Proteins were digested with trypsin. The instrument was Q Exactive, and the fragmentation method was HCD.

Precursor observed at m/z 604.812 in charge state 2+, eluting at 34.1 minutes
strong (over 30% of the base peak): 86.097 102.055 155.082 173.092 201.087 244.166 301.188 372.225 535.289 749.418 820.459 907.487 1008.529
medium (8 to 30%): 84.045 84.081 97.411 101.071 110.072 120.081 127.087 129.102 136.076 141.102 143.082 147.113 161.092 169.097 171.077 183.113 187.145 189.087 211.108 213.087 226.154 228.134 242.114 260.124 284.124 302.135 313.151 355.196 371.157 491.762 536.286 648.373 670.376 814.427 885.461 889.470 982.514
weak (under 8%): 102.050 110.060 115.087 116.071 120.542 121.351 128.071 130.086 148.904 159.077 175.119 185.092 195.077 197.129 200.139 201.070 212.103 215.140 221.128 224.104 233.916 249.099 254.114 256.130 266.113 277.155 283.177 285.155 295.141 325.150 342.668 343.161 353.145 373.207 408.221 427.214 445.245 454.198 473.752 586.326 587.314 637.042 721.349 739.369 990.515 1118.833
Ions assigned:
147.113 → y1
244.166 → y2
301.188 → y3
372.225 → y4
535.289 → y5
648.373 → y6
749.418 → y7
820.459 → y8
907.487 → y9
1008.529 → y10
201.087 → b2
302.135 → b3
129.102 → y1-H2O
130.086 → y1-NH3
226.154 → y2-H2O
283.177 → y3-H2O
355.196 → y4-NH3
445.245 → y9-H2O++
284.124 → b3-H2O
371.157 → b4-H2O
173.092 → a2
127.087 → internal GP-CO
155.082 → internal GP
159.077 → internal SA
161.092 → internal TS-CO
171.077 → internal TS-H2O
187.145 → internal TL-CO
189.087 → internal TS
197.129 → internal TL-H2O
215.140 → internal TL
242.114 → internal TSA-H2O
260.124 → internal TSA
277.155 → internal LY
373.207 → internal SATL
84.045 → immonium E-H2O
84.081 → immonium K-NH3
86.097 → immonium L/I
102.055 → immonium E
136.076 → immonium Y
Sequence: AETSATLYAGPK, probability 99%
Modified residues: none
Formula: C53H85N13O19
Theoretical neutral mass: 1207.6085 Da
Backbone bonds with an ion: 10 of 11
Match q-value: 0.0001
Observed mass: 1207.609 Da
Residues whose order the peaks leave open: A1-E2